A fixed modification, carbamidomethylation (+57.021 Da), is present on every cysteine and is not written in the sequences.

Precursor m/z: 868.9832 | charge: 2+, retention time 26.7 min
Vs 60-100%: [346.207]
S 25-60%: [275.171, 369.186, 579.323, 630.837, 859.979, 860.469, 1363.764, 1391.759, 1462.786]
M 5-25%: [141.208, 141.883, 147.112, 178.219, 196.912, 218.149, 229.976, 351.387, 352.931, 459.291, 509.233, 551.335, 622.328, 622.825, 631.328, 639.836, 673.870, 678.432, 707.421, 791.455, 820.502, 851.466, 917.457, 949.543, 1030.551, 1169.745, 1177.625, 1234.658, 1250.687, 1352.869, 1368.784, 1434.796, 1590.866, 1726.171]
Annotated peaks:
147.112: y1
218.149: y2
275.171: y3
346.207: y4
369.186: b3
459.291: y5
579.323: b5
630.837: b11-H2O 2+
631.328: b11-NH3 2+
639.836: b11 2+
707.421: b6
791.455: y15 2+
820.502: b7
859.979: parent-H2O 2+
860.469: parent-NH3 2+
917.457: y9
949.543: b8
1030.551: y10
1177.625: b10
1363.764: a12
1368.784: y13
1391.759: b12
1434.796: a13
1462.786: b13
1590.866: b15
Best match: [Delta:H(2)C(2)]-EGRPIKIENNTIAGAK
Est. probability: 0.90
PTMs: an acetaldehyde adduct on the N-terminus; Calculated monoisotopic mass: 1735.9581 Da; Error: -3.6 ppm; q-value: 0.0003; Protein: 4Fe-4S ferredoxin, iron-sulfur binding domain protein (Fjoh_1635, A5FJF2); Taxon: Flavobacterium johnsoniae; Order not fixed by the main ion series: G2-R3, P4-I5

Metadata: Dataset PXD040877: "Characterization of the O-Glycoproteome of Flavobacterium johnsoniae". The biological source of the sample is Flavobacterium johnsoniae UW101. Sample conditions: strain: UW101; extract: SDS-PAGE gel bands, trypsin digest. The sample was digested using trypsin. Analysis was carried out on Orbitrap Fusion Lumos.